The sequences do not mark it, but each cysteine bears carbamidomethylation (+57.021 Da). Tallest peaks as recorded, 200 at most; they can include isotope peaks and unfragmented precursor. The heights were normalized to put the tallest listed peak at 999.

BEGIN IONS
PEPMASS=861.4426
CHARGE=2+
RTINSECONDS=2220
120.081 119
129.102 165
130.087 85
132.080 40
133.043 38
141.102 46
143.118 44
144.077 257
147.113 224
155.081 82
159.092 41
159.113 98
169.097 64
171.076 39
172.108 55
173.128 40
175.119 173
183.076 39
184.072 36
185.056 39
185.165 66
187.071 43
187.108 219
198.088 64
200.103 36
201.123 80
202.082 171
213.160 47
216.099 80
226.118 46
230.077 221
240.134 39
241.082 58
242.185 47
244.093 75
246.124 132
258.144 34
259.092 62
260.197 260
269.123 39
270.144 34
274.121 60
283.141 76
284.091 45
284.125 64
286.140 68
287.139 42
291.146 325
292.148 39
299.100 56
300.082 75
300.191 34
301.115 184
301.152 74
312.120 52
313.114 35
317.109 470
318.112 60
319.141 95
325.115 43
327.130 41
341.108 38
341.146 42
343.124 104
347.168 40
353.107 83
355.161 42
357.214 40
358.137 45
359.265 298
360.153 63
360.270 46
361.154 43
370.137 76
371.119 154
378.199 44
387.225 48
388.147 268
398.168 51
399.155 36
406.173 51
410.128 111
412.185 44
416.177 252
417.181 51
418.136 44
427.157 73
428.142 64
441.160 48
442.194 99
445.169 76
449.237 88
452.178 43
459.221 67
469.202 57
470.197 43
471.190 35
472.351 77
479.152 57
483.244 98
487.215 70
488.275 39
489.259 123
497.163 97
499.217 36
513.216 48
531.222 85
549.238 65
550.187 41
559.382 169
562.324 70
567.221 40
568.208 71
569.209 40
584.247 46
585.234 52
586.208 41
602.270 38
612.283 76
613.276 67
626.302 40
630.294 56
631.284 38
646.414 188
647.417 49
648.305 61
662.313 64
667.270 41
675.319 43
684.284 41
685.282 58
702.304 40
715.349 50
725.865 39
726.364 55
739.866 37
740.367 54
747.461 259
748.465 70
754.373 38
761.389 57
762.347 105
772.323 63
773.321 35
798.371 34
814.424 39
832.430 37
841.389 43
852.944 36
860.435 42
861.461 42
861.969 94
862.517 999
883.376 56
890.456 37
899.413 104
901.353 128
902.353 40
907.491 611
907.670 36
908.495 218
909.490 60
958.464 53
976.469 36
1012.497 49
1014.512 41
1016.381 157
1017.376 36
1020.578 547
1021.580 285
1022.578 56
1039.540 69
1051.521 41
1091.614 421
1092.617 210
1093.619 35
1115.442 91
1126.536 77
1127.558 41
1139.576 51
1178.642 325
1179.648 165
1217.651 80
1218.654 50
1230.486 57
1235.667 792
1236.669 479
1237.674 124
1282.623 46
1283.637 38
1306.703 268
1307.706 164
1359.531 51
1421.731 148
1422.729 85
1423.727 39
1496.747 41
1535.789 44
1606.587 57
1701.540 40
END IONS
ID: VSNDAGSALCTSSIVIK, near certain
Mods: only the fixed ones; Elemental formula: C71H124N20O27S; Precursor mass error: +2.4 ppm; Bond coverage: 15 of 16; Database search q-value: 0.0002; Protein's organism: Sus scrofa
Ion assignments: 129.102 y1-H2O; 130.087 y1-NH3; 133.043 imm. C(cam); 147.113 y1; 159.113 a2; 169.097 b2-H2O; 173.128 int SI-CO; 184.072 int SN-H2O; 185.165 int IV-CO; 187.071 int DA; 187.108 b2; 198.088 int AGS-H2O; 201.123 int SI; 202.082 int SN; 213.160 int IV; 216.099 int AGS; 230.077 int ND; 242.185 y2-H2O; 244.093 int DAG; 260.197 y2; 274.121 int LC; 283.141 b3-H2O; 284.125 b3-NH3; 299.100 int SND-H2O; 300.191 int SIV; 301.115 int NDA; 301.152 b3; 317.109 int SND; 318.112 int SND isotope; 358.137 int NDAG; 359.265 y3; 360.270 y3 isotope; 387.225 int SSIV; 388.147 int SNDA; 398.168 b4-H2O; 399.155 b4-NH3; 416.177 b4; 417.181 b4 isotope; 459.221 a5; 469.202 b5-H2O; 472.351 y4; 487.215 b5; 559.382 y5; 646.414 y6; 647.417 y6 isotope; 685.282 b8-NH3; 702.304 b8; 747.461 y7; 748.465 y7 isotope; 907.491 y8; 908.495 y8 isotope; 909.490 y8 2nd isotope; 1020.578 y9; 1021.580 y9 isotope; 1022.578 y9 2nd isotope; 1091.614 y10; 1092.617 y10 isotope; 1093.619 y10 2nd isotope; 1178.642 y11; 1179.648 y11 isotope; 1217.651 y12-H2O; 1218.654 y12-H2O isotope; 1235.667 y12; 1236.669 y12 isotope; 1237.674 y12 2nd isotope; 1306.703 y13; 1307.706 y13 isotope; 1421.731 y14; 1422.729 y14 isotope; 1423.727 y14 2nd isotope
Likely co-fragmented peptide: DVGPADQGSYAVIAGSSK/2 at m/z 861.42, with 378.199 y4; 449.237 y5; 562.324 y6; 1039.540 y11; 1282.623 y13

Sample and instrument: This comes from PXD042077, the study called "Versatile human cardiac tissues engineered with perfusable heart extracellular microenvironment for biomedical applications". Derived from Sus scrofa domesticus. Experimental condition: material: decellularized heart extracellular matrix hydrogel. The peptides result from digestion with trypsin. The peptide ions were fragmented by HCD; the mass spectrometer was Q Exactive HF.